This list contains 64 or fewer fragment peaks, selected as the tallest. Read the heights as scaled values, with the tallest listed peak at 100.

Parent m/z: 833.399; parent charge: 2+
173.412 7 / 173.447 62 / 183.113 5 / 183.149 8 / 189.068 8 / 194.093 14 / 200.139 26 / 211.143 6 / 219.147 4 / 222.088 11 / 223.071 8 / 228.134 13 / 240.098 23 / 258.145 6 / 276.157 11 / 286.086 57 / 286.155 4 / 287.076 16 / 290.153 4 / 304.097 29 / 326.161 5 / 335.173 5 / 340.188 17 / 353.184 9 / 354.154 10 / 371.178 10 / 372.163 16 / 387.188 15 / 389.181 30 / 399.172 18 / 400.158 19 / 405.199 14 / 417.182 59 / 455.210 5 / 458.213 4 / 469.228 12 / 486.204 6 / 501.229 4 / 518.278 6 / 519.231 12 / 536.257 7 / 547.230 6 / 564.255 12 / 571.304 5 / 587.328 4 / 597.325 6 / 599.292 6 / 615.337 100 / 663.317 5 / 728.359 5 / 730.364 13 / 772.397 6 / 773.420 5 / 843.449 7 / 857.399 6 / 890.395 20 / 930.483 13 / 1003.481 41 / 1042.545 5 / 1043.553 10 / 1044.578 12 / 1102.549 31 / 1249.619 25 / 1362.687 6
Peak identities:
mz,ion
276.157,y2 +EK
405.199,y3 +E
615.337,y5 +PI
730.364,y6 +D
890.395,y7 +C[Carbamidomethyl]
1003.481,y8 +L
1102.549,y9 +V
1249.619,y10 +F
304.097,b2 +[Acetyl]-M[Oxidation]N
417.182,b3 +L
564.255,b4 +F
663.317,b5 +V
258.145,y2-H2O
387.188,y3-H2O
597.325,y5-H2O
240.098,b2-CH4SO
286.086,b2-H2O
353.184,b3-CH4SO
399.172,b3-H2O
400.158,b3-NH3
547.230,b4-NH3
536.257,a4
183.149,internal-PI-CO
200.139,internal-NL-CO
211.143,internal-PI
228.134,internal-NL
340.188,internal-PIE
469.228,internal-PIEE
486.204,internal-LC[Carbamidomethyl]DP
Sequence: [Acetyl]-M[Oxidation]NLFVLC[Carbamidomethyl]DPIEEK
Reliability: 0.65
Lower-ranked matches: -
Measured neutral mass: 1664.783 Da

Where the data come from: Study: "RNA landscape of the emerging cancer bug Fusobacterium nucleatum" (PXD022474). The sample under study is from Fusobacterium nucleatum subsp. nucleatum ATCC 23726. The proteins were cleaved with trypsin. The measurements used Orbitrap Fusion as the mass spectrometer and HCD for fragmentation.